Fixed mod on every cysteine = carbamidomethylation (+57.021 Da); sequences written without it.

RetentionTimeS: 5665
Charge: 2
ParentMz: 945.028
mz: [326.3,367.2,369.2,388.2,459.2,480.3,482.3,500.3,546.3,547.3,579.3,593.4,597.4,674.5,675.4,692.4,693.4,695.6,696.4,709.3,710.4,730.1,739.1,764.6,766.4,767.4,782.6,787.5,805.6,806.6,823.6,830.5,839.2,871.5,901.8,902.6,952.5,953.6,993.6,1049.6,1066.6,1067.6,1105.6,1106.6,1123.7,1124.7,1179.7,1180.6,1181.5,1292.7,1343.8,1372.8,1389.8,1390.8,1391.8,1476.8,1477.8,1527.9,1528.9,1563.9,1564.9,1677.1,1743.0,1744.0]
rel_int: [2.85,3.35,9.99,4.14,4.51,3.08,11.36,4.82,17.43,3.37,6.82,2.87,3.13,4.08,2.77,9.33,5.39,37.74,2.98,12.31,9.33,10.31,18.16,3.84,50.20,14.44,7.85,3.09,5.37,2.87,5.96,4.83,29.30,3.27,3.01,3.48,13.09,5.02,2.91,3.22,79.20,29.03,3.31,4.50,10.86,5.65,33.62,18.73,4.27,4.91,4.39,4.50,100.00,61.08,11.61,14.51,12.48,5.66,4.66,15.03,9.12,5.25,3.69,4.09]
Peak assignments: b3 (326.3) | y3 (388.2) | y4 (459.2) | b5-H2O (482.3) | b5 (500.3) | y5 (546.3) | y5 isotope (547.3) | b6-H2O (579.3) | b6 (597.4) | y6-NH3 or b7-H2O (692.4) | y12(2+) (695.6) | y6 (709.3) | b7 (710.4) | y13-H2O(2+) (730.1) | y13(2+) (739.1) | y7 (766.4) | y7 isotope (767.4) | y14(2+) (782.6) | b8-H2O (805.6) | b8 (823.6) | y15(2+) (839.2) | y8 (952.5) | y8 isotope (953.6) | y9-NH3 (1049.6) | y9 (1066.6) | y9 isotope (1067.6) | b10-H2O (1105.6) | b10-NH3 (1106.6) | b10 (1123.7) | b10 isotope (1124.7) | y10 (1179.7) | y11 (1292.7) | b12 (1343.8) | y12-NH3 (1372.8) | y12 (1389.8) | y12 isotope (1390.8) | y13 (1476.8) | y13 isotope (1477.8) | y14 (1563.9) | y14 isotope (1564.9) | b16 (1743.0) | b16 isotope (1744.0)
Assignment: VIISSPIINWGYSAQIK
Estimated probability: 99%
Theoretical neutral mass: 1888.0458 Da
Explained intensity: 86%
Bonds covered: 14 of 16
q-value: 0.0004
Measured neutral mass: 1888.041 Da
Order taken from the database: V1-I2, Q15-I16

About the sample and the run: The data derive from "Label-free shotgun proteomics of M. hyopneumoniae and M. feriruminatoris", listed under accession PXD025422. Species listed for the study: Mesomycoplasma hyopneumoniae 232 and Mycoplasma feriruminatoris. Recorded for this sample: strain: 232; material: cells; medium: Hayflick medium without glucose with 0.5% sodium pyruvate; time: 48 h growth. The protein sample was treated with trypsin for digestion. The peptide ions were fragmented by CID; the mass spectrometer was LTQ Orbitrap Velos. MS2 resolution: low (0.5 m/z tolerance).